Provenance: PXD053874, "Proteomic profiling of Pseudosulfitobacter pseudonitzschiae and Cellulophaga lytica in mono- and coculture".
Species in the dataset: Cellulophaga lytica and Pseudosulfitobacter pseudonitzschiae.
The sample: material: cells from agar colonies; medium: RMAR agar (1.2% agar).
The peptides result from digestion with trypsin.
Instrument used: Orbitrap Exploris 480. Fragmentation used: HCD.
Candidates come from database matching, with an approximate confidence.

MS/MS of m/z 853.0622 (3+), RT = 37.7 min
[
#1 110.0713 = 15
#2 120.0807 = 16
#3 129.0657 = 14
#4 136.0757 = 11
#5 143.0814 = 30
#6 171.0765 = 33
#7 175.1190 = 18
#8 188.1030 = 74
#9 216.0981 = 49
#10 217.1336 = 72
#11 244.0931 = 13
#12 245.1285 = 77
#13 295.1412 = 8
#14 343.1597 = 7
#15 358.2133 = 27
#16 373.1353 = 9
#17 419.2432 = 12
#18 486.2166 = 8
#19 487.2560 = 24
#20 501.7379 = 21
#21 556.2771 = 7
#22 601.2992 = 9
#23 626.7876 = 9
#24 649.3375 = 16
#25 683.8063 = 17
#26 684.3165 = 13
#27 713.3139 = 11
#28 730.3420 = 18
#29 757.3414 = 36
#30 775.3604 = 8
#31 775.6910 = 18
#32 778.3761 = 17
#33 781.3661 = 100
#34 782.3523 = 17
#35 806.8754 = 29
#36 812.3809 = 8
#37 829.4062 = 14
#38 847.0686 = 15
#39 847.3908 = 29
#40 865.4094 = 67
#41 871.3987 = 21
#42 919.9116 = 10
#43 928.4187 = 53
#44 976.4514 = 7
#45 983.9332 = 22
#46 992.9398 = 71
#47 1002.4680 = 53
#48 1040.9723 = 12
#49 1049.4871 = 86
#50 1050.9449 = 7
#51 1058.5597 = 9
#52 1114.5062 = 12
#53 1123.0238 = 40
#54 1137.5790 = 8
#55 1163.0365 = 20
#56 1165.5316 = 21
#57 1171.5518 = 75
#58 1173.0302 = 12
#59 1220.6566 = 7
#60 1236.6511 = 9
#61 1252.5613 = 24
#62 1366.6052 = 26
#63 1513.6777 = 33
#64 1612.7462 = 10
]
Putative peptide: NTPFLENEVFNSYHSETELMR
P(correct): 99%
PTMs: none
Elemental formula: C112H165N29O38S
Monoisotopic mass: 2556.1591 Da
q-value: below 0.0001
Source protein: Glycine dehydrogenase (decarboxylating) (gcvP, F0RED0)
Taxon: Cellulophaga lytica
Residues the ladder does not order: N1-T2, T17-E18, L19-M20
Fragment annotation: 781.37 y19+++, 1049.49 y17++, 245.13 int PF, 1171.55 y19++, 188.10 a2, 217.13 int PF-CO, 992.94 y16++, 865.41 y7, 1002.47 y8, 928.42 y15++, 216.10 b2, 1123.02 y18++, 757.34 y12++, 1513.68 y12, 847.39 precursor-NH3+++, 806.88 y13++, 358.21 int PFL, 1366.61 y11, 1252.56 y10, 487.26 int PFLE, 983.93 y16-H2O++, 501.74 y8++, 871.40 y14++, 1165.53 y9, 1163.04 y19-NH3++, 175.12 y1, 730.34 int PFLENE, 778.38 y6, 683.81 y11++, 120.08 F immonium, 649.34 y5, 110.07 H immonium, 244.09 int EN, 1114.51 y18-NH3++, 419.24 y3, 1040.97 y17-NH3++, 136.08 Y immonium, 919.91 y15-NH3++, 1612.75 y13, 626.79 y10++, 373.14 int ENE, 601.30 int PFLEN, 295.14 b3-H2O, 486.22 int LENE, 343.16 int NEV, 556.28 b5-NH3